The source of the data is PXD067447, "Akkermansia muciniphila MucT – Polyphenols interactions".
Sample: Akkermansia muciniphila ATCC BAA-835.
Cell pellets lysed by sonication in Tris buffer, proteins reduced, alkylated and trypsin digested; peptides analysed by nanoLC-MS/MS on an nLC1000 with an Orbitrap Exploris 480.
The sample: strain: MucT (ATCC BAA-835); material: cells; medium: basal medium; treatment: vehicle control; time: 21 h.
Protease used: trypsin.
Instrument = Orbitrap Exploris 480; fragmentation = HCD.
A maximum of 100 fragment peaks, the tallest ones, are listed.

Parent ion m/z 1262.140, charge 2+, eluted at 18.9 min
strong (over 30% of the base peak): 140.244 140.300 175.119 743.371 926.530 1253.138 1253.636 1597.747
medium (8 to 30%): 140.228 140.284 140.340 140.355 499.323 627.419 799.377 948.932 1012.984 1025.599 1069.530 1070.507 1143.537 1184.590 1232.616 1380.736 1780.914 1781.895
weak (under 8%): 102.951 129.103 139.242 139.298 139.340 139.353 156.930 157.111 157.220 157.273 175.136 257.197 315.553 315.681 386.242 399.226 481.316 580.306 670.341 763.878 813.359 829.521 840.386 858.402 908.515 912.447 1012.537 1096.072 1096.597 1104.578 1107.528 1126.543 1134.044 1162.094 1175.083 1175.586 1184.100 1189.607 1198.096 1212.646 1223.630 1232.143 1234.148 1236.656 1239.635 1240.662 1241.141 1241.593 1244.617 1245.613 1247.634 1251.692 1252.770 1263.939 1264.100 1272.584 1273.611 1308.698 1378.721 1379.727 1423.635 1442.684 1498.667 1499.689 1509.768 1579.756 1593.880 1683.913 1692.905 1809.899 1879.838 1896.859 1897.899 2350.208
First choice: KKEIKPSDVPEEERDYYLER, 99%
PTMs: none; Elemental formula: C111H175N29O38; Theoretical neutral mass: 2522.2653 Da; Share of listed intensity explained: 57%; Backbone bonds with an ion: 14 of 19; Species: Akkermansia muciniphila
Assigned peaks: y1 = 175.12, b2 = 257.20, b3 = 386.24, b4-H2O = 481.32, b4 = 499.32, y4 = 580.31, b5 = 627.42, y5 = 743.37, y12 2+ = 799.38, y6-H2O = 840.39, y6 = 858.40, b8-H2O = 908.52, b8 = 926.53, y15 2+ = 948.93, y16 2+ = 1012.98, b9 = 1025.60, y17 2+ = 1069.53, y18 2+ = 1134.04, y8 = 1143.54, b19 2+ = 1175.08, b19 2+ 13C = 1175.59, y19 2+ = 1198.10, b11 = 1251.69, prec-H2O 2+ = 1253.14, prec-NH3 2+ = 1253.64, y9 = 1272.58, b12 = 1380.74, y11 = 1498.67, b13 = 1509.77, y12 = 1597.75, b15 = 1780.91, y15-NH3 = 1879.84, y15 = 1896.86